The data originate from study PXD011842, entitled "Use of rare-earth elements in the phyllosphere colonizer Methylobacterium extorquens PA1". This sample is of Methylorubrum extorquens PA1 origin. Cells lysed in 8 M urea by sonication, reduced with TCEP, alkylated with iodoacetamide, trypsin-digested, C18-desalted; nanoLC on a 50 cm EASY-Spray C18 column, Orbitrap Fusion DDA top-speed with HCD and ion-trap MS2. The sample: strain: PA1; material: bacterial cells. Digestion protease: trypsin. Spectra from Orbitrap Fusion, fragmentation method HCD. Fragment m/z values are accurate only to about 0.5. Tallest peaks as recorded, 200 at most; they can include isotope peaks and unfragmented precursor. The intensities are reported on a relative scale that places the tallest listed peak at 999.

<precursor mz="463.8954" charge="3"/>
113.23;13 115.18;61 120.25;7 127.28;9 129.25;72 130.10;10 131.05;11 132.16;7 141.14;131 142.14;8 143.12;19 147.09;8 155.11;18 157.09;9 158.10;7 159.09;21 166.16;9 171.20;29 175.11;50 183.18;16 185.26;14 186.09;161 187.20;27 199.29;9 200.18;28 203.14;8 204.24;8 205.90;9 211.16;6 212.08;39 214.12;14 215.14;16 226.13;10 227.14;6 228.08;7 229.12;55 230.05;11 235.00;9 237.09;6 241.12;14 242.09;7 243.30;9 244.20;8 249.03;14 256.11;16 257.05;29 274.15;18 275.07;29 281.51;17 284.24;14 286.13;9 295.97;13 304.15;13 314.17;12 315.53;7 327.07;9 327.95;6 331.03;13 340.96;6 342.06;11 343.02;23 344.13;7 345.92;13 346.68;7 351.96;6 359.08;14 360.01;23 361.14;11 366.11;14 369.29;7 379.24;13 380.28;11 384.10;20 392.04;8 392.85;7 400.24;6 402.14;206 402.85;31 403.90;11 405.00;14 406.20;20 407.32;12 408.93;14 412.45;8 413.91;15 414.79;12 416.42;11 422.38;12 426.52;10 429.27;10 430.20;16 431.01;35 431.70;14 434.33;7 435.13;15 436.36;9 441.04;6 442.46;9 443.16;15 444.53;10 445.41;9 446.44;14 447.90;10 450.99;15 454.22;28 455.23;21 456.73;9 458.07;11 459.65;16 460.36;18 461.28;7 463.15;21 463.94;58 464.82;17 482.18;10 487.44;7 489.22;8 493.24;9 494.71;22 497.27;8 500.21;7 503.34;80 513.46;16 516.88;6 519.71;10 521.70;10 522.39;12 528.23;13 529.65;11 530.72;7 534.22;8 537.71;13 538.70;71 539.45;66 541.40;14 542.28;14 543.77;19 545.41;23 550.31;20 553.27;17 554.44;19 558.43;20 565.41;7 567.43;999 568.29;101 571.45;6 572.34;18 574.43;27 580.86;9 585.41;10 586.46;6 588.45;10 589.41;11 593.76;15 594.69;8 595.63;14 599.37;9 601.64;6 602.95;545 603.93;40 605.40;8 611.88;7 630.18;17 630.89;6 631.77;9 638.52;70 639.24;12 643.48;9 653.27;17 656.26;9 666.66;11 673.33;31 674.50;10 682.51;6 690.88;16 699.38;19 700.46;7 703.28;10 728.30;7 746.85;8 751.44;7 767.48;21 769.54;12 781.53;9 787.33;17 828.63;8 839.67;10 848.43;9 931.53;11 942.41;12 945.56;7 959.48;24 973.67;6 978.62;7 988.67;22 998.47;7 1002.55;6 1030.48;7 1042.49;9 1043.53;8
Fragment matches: 175.11 y(1) +R, 503.34 y(8)^2+, 538.70 y(9)^2+ +A, 567.43 y(10)^2+ +G, 602.95 y(11)^2+ +A, 638.52 y(12)^2+ +A, 115.18 b(2) +GG, 186.09 b(3) +A, 257.05 b(4) +A, 673.33 y(5)-NH3, 454.22 b(7)-H2O, 402.14 y(6)^2+ or y(11)^3+, 674.50 y(5)-NH3 isotope
Suggested sequence: GGAAGASDLTERER
Confidence: 99%
Could also be: none in contention
Mods: none; Calculated mass: 1388.6644 Da; Share of listed intensity explained: 46%; Bonds covered: 6 of 13; From protein: Glutathione synthetase (gshB, A0AAX3WL19); Position in protein: 238-251; Protein's organism: Methylorubrum extorquens